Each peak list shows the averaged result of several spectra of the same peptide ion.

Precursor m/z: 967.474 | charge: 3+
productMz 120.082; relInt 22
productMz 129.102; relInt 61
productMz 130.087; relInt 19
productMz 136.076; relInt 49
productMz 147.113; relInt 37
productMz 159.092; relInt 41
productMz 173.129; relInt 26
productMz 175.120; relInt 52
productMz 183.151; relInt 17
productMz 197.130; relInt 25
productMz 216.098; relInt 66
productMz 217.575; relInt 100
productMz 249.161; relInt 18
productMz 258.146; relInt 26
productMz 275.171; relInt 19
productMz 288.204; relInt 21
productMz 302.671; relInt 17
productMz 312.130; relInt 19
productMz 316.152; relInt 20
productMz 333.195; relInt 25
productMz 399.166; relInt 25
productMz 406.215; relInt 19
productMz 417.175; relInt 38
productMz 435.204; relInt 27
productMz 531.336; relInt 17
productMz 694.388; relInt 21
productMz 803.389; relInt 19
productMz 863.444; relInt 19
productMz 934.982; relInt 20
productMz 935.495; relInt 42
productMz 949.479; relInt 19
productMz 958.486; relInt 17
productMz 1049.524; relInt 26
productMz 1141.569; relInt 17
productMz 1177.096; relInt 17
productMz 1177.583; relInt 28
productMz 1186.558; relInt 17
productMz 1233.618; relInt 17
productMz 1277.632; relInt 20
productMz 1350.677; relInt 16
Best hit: TNNSIASSHILALNYDHW[Dioxidation]HYSVVAR (prob. 90%)
Modifications: dioxidation on W18; Chemical formula: C128H190N38O40; Share of listed intensity explained: 42%; Bonds covered: 7 of 24; From protein: Nucleoside-specific channel-forming protein Tsx (tsx, P0A927); Protein positions: 232-256
Explained peaks:
136.076,Y immonium
159.092,W immonium
175.120,y1
216.098,b2
312.130,b3-H2O
399.166,b4-H2O
417.175,b4
531.336,y5
694.388,y6
1049.524,y8
1141.569,y19-H2O^2
1177.096,y20-H2O^2
1177.583,y20-NH3^2
1186.558,y9
1233.618,y21-H2O^2
1277.632,y22-NH3^2

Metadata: Source species: Escherichia coli. Fragmented by HCD.